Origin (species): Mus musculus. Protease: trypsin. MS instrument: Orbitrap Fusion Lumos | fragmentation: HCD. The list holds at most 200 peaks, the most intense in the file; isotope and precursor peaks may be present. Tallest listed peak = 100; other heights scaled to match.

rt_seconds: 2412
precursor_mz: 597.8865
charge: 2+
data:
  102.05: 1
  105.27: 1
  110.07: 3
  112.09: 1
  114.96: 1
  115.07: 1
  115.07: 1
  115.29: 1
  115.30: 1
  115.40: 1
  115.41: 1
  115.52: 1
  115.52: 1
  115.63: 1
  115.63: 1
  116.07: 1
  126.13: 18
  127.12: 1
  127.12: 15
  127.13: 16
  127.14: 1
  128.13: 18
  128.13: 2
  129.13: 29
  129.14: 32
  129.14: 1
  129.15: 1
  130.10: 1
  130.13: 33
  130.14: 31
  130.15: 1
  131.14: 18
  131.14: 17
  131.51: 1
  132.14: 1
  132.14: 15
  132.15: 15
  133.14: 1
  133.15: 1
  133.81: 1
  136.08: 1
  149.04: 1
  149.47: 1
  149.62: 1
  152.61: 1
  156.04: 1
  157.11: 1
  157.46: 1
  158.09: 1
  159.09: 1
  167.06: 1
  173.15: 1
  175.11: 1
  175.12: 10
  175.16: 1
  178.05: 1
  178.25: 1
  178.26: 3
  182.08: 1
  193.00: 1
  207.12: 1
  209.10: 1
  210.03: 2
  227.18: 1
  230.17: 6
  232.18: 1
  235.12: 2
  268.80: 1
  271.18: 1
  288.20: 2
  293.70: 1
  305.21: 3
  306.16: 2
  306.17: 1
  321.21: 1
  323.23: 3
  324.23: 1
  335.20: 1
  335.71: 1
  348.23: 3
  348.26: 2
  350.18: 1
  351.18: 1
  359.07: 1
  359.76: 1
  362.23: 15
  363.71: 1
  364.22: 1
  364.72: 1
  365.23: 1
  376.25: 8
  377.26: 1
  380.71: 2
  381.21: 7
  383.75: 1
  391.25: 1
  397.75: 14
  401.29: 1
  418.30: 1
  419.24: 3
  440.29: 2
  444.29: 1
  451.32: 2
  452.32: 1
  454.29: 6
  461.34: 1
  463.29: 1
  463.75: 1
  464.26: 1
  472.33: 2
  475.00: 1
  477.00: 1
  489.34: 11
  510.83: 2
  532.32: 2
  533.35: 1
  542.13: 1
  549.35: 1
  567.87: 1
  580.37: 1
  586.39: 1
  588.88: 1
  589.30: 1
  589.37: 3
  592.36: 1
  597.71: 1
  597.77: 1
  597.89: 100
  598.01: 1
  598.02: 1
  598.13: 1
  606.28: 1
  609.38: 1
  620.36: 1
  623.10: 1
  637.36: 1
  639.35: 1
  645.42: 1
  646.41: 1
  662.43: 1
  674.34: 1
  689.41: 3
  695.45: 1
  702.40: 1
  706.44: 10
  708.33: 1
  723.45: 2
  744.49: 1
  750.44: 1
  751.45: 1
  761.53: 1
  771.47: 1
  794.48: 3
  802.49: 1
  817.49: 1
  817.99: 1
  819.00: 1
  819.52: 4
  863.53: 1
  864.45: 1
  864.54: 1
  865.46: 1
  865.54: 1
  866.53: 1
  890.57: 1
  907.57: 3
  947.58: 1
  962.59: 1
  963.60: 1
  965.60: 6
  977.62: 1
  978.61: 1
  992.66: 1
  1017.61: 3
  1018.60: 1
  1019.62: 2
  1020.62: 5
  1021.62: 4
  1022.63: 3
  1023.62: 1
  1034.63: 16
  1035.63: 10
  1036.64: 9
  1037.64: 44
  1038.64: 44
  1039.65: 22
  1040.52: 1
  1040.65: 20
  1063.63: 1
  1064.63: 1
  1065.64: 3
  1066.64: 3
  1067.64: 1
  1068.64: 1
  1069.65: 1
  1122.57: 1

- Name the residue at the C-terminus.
  R (arginine).

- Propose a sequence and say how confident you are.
  [+304.2071]-ALPHAILR
Confidence: 0.99
Next best: none

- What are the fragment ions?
  175.12 (y1) | 288.20 (y2) | 401.29 (y3) | 472.33 (y4) | 609.38 (y5) | 706.44 (y6) | 819.52 (y7) | 376.25 (b1) | 489.34 (b2) | 586.39 (b3) | 723.45 (b4) | 362.23 (b4^2) | 794.48 (b5) | 397.75 (b5^2) | 907.57 (b6) | 454.29 (b6^2) | 510.83 (b7^2) | 157.11 (y1-H2O) | 158.09 (y1-NH3) | 271.18 (y2-NH3) | 592.36 (y5-NH3) | 689.41 (y6-NH3) | 802.49 (y7-NH3) | 348.26 (a1) | 461.34 (a2) | 695.45 (a4) | 588.88 (parent-H2O^2) | 589.37 (parent-NH3^2) | 597.89 (parent^2) | 306.16 (PHA internal) | 419.24 (LPHA internal) | 532.32 (PHAIL internal) | 110.07 (Imm-H) | 112.09 (Imm-R-NH3) | 305.21 (whole tag) | 126.13 (reporter) | 127.12 (reporter) | 127.12 (reporter) | 127.13 (reporter) | 127.14 (reporter) | 128.13 (reporter) | 128.13 (reporter) | 129.13 (reporter) | 129.14 (reporter) | 129.14 (reporter) | 130.13 (reporter) | 130.14 (reporter) | 130.15 (reporter) | 131.14 (reporter) | 131.14 (reporter) | 132.14 (reporter) | 132.14 (reporter) | 132.15 (reporter) | 133.14 (reporter) | 133.15 (reporter) | 377.26 (b1 13C)